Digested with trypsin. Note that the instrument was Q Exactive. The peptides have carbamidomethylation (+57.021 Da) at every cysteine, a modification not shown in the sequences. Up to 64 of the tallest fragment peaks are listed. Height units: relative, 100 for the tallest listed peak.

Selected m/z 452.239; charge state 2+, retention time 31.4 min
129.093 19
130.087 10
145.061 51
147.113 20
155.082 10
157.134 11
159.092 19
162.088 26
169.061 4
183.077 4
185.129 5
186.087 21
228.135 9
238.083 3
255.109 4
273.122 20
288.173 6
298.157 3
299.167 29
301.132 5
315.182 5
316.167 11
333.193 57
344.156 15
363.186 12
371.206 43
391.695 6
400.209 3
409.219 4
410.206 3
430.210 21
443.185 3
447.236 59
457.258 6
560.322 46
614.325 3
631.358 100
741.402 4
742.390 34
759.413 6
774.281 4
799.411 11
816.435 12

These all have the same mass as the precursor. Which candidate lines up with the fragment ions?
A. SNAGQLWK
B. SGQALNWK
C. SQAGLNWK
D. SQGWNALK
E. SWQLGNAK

The answer is SGQALNWK, option B.

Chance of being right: 0.99
Matched peaks:
y1-NH3	130.087
b2	145.061
y1	147.113
int. AL-CO	157.134
immonium W	159.092
int. AL	185.129
int. GQ	186.087
int. LN	228.135
b3-H2O	255.109
b3	273.122
int. NW	301.132
y2-H2O	315.182
y2-NH3	316.167
y2	333.193
b4	344.156
y7-NH3++	400.209
y3-NH3	430.210
y3	447.236
y4	560.322
y5-NH3	614.325
y5	631.358
y6-NH3	742.390
y6	759.413
y7-NH3	799.411
y7	816.435